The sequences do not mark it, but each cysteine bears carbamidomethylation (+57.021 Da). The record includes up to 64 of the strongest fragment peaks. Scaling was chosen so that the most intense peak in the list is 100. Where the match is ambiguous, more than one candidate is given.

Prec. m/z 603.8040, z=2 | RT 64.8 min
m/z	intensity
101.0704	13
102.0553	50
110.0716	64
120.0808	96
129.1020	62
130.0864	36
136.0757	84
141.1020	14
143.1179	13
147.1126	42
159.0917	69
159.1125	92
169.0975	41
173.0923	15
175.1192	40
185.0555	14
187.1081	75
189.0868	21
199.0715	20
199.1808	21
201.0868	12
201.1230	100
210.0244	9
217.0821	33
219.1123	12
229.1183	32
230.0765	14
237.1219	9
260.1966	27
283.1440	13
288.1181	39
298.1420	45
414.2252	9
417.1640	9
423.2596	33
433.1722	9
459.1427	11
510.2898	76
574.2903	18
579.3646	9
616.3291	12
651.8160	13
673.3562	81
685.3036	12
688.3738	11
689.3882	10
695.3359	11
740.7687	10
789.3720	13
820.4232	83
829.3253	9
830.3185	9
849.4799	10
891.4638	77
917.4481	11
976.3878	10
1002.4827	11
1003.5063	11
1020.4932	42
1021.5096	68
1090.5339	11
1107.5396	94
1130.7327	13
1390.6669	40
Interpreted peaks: y1 at 147.1126 | y2 at 260.1966 | y3 at 423.2596 | y4 at 510.2898 | y5 at 673.3562 | y6 at 820.4232 | y7 at 891.4638 | y8 at 1020.4932 | y9 at 1107.5396 | b2 at 187.1081 | y1-H2O at 129.1020 | y1-NH3 at 130.0864 | y8-H2O at 1002.4827 | b2-H2O at 169.0975 | b3-H2O at 298.1420 | a2 at 159.1125 | EA-CO internal at 173.0923 | SE-CO internal at 189.0868 | SE-H2O internal at 199.0715 | EA internal at 201.0868 | SE internal at 217.0821 | AF internal at 219.1123 | SEA internal at 288.1181 | immonium E at 102.0553 | immonium F at 120.0808 | immonium Y at 136.0757
Best match: VSEAFYSYLK, 99%
Intensity explained: 63%; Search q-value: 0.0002; Protein match: Dynein axonemal heavy chain 7 (Dhc36C, A0A6H2EJG3); Position in protein: 1148-1157; Organism: Drosophila melanogaster; Stretches of unproven order: none

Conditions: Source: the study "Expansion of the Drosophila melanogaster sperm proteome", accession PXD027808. Origin (species): Drosophila melanogaster. Sample details: strain: w1118; material: sperm from seminal vesicles; time: 7 days old; medium: cornmeal medium. The enzyme used for digestion was trypsin. MS instrument: Q Exactive.